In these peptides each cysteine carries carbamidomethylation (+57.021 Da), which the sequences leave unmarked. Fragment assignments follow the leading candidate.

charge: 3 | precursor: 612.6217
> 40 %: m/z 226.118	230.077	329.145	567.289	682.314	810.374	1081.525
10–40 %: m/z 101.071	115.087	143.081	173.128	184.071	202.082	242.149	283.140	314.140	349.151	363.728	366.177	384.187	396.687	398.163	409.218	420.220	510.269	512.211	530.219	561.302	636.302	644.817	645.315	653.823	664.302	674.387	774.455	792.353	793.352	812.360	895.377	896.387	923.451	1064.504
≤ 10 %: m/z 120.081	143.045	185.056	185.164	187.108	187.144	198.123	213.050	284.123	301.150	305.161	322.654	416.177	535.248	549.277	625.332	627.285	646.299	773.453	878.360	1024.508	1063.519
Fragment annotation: y6 682.314 | y7 810.374 | b2 230.077 | y5 567.289 | b3 329.145 | internal PQ 226.118 | y10 1081.525 | y12^2+ 653.823 | y12-17^2+ 645.315 | a2 202.082 | y7-17 793.352 | y12-18^2+ 644.817 | b5-18 512.211 | internal LQ 242.149 | y3 409.218 | y8 923.451 | y7-18^2+ 396.687 | b4-18 398.163 | y4 510.269 | b8 812.360 | b5 530.219 | internal PQG 283.140 | imm. Q 101.071 | y10-17 1064.504 | y6-18 664.302 | y7-18 792.353 | internal PQGT 384.187 | imm. F 120.081 | y9 1024.508 | internal VS 187.108 | y10-18 1063.519 | internal PQ-28 198.123 | a3 301.150 | b4 416.177 | internal PQGTLQ 625.332 | y5-18 549.277 | y2-17 305.161 | b2-17 213.050
Best match: NDVSNPQGTLQDGTSRF
Confidence: almost certain, 99%
Share of listed intensity explained: 77%
Protein match: Alcohol dehydrogenase 1A (ADH1A, P07327)
Location: 115-131
Measured neutral mass: 1834.843 Da

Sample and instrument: Origin (species): Homo sapiens. Sample details: method: Q Exactive, LC-MS/MS. Which fragmentation method? HCD.